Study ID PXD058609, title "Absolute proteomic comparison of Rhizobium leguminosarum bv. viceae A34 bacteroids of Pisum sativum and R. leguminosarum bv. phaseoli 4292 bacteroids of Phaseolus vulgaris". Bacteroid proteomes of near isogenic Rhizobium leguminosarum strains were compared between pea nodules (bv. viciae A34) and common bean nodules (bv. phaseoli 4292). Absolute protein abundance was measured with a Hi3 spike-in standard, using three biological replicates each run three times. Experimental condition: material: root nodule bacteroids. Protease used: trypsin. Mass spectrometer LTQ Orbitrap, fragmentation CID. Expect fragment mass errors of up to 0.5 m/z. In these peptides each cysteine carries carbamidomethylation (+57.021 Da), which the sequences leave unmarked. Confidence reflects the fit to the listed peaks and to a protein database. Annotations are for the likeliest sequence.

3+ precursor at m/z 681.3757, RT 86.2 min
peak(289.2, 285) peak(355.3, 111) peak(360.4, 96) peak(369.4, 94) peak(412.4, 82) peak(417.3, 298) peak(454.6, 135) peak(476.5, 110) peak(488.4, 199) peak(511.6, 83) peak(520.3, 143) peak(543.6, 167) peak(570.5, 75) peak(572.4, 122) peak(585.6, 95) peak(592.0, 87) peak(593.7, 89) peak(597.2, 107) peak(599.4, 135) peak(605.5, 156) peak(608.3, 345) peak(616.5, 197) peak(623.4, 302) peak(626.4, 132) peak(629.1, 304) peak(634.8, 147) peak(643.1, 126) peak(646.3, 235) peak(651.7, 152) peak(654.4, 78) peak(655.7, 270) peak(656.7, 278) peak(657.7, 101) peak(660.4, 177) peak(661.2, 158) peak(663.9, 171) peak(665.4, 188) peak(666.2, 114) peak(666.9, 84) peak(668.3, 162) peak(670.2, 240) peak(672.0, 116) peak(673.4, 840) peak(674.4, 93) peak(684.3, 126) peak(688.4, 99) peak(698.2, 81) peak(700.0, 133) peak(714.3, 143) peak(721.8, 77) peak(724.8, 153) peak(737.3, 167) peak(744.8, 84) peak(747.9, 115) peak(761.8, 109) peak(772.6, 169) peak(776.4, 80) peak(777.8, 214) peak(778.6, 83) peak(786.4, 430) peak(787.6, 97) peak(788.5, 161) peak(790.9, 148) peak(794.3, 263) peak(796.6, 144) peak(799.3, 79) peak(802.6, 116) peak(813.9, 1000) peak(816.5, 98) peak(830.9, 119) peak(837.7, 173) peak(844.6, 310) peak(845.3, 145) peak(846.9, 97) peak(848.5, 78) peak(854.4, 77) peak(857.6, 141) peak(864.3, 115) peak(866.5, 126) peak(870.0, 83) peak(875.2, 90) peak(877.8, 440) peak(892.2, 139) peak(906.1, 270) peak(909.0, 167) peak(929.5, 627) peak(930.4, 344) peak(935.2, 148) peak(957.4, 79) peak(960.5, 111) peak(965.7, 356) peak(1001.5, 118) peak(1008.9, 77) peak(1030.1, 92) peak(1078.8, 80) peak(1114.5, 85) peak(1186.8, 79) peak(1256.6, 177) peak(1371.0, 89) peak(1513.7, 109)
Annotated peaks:
ion	m/z
y(3)	289.2
y(4)	417.3
y(5)	488.4
y(6)	616.5
y(7)	673.4
y(8)	786.4
y(9)	857.6
y(12)²⁺	608.3
y(15)²⁺	794.3
y(16)²⁺	844.6
y(18)²⁺	929.5
b(4)	355.3
b(11)²⁺	593.7
b(12)	1256.6
b(12)²⁺	629.1
b(16)²⁺	813.9
b(17)²⁺	877.8
b(18)²⁺	906.1
b(7) or b(14)²⁺	714.3
y(7) isotope	674.4
y(8) isotope	787.6
Best candidate: IAGITEEIMKVALGQAQGGR
Conf.: 0.99
PTMs: none
Chemical formula: C87H152N26O28S
Precursor mass error: +3.1 ppm
Bond coverage: 12 of 19
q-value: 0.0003
Organism: Rhizobium leguminosarum
Precursor neutral mass: 2041.105 Da
Residues the ladder does not order: I1-A2, G3-I4, E6-I8, M9-V11, G19-R20